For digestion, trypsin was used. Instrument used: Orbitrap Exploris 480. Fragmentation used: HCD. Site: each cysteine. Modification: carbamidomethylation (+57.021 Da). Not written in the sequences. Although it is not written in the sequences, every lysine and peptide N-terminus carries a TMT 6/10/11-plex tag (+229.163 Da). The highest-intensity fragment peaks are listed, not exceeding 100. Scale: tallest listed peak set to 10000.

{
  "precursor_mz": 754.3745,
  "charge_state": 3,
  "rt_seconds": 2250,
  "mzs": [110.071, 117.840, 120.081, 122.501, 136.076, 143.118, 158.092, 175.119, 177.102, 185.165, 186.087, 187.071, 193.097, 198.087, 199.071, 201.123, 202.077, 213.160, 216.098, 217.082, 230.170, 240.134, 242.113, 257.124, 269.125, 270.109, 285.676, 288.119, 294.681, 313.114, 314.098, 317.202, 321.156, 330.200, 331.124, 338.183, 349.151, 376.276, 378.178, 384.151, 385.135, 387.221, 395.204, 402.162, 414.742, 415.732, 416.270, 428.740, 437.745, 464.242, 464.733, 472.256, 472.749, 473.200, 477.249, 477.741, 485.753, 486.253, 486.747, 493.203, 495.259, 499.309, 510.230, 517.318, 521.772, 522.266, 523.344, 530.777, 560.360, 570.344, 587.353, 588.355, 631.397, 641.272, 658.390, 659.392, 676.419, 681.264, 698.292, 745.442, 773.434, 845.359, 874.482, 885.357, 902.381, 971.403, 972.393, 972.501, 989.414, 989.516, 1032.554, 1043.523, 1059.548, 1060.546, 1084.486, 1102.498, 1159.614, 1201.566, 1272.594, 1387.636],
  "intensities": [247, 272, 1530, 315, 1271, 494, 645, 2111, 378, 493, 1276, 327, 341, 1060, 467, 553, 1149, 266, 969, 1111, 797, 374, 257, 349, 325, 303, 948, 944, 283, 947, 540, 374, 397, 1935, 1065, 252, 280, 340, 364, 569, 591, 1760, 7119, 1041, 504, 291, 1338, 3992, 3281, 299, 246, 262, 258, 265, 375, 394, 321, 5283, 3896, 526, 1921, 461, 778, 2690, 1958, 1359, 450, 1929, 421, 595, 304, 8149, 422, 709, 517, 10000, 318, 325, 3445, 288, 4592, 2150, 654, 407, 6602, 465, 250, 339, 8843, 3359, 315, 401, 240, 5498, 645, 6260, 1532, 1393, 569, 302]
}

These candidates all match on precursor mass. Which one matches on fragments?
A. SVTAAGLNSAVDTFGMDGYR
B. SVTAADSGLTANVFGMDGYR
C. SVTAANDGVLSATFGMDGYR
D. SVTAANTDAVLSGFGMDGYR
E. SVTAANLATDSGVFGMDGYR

D, that is, SVTAANTDAVLSGFGMDGYR. b and y ion matches: 12 for A, 12 for B, 13 for C, 23 for D and 13 for E.

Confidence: 0.99
Peak identities:
120.081 → F immonium
136.076 → Y immonium
158.092 → y1-NH3
175.119 → y1
185.165 → internal VL-CO
186.087 → internal AN
187.071 → internal DA
198.087 → internal NT-H2O
199.071 → internal TD-H2O
201.123 → internal VT
213.160 → internal VL
216.098 → internal NT
217.082 → internal TD
230.170 → whole tag
257.124 → internal AAN
270.109 → internal TDA-H2O
288.119 → internal TDA
313.114 → internal NTD-H2O
317.202 → b1
321.156 → y2-NH3
331.124 → internal NTD
338.183 → y2
349.151 → internal SGFG
378.178 → y3-NH3
395.204 → y3
402.162 → internal ANTD
416.270 → b2
493.203 → y4-NH3
499.309 → b3-H2O
510.230 → y4
517.318 → b3
560.360 → a4
570.344 → b4-H2O
588.355 → b4
631.397 → a5
641.272 → y5
659.392 → b5
681.264 → y6-NH3
698.292 → y6
745.442 → a6
773.434 → b6
845.359 → y7
874.482 → b7
885.357 → y8-NH3
902.381 → y8
971.403 → y9-H2O
972.393 → y9-NH3
989.414 → y9
989.516 → b8
1032.554 → a9
1043.523 → b9-NH3
1060.546 → b9
1084.486 → y10-H2O
1102.498 → y10
1159.614 → b10
1201.566 → y11
1272.594 → y12
1387.636 → y13